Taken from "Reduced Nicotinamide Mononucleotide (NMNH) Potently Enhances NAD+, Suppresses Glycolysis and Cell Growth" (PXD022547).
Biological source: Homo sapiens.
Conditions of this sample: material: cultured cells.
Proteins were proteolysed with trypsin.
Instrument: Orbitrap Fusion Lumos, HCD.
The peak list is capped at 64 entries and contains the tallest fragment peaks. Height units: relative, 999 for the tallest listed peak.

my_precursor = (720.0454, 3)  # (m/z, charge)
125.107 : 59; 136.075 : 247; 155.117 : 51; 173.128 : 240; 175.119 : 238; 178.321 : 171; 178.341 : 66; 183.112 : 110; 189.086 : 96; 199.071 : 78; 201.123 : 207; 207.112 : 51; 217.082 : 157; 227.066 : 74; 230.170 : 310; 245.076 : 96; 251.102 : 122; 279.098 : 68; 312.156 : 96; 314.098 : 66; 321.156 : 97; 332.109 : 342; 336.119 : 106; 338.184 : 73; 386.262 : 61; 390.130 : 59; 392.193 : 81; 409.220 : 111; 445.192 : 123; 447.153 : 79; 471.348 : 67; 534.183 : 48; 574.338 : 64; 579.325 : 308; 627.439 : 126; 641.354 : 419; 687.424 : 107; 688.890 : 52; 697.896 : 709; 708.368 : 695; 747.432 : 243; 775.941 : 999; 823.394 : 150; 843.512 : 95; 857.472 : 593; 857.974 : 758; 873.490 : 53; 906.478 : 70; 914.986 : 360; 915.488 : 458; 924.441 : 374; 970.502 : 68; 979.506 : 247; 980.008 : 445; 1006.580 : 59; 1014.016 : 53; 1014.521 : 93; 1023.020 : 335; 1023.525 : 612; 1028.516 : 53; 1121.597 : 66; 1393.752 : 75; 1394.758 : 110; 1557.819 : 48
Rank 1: LSEDYGVLK(+229.16)TDEGIAYR (confidence 99%)
Modified residues: a TMT 6/10/11-plex tag on K9
Precursor error: -0.6 ppm
From protein: Peroxiredoxin-2 (PRDX2, P32119)
Organism: Homo sapiens
Precursor neutral mass: 2157.114 Da
Residues whose order the peaks leave open: G13-I14
Interpreted peaks: 136.075 -> immonium Y, 173.128 -> a2, 175.119 -> y1, 183.112 -> b2-H2O, 189.086 -> int(SE-CO), 199.071 -> int(SE-H2O), 201.123 -> b2, 217.082 -> int(SE), 227.066 -> int(ED-H2O), 230.170 -> intact tag, 245.076 -> int(ED), 251.102 -> int(DY-CO), 279.098 -> int(DY), 312.156 -> b3-H2O, 314.098 -> int(SED-H2O), 321.156 -> y2-NH3, 332.109 -> int(SED), 336.119 -> int(DYG), 338.184 -> y2, 392.193 -> y3-NH3, 409.220 -> y3, 445.192 -> b4, 471.348 -> int(LK(+229.16)), 574.338 -> int(K(+229.16)TD), 579.325 -> y5, 627.439 -> int(GVLK(+229.16)), 641.354 -> y9 2+, 687.424 -> int(LK(+229.16)TD), 688.890 -> y10-H2O 2+, 697.896 -> y10 2+, 708.368 -> y6, 747.432 -> y11 2+, 775.941 -> y12 2+, 823.394 -> y7, 857.472 -> y13 2+, 857.974 -> y13 2+ M+1, 906.478 -> y14-NH3 2+, 914.986 -> y14 2+, 915.488 -> y14 2+ M+1, 924.441 -> y8, 970.502 -> y15-H2O 2+, 979.506 -> y15 2+, 980.008 -> y15 2+ M+1, 1014.016 -> y16-H2O 2+, 1014.521 -> y16-H2O 2+ M+1, 1023.020 -> y16 2+, 1023.525 -> y16 2+ M+1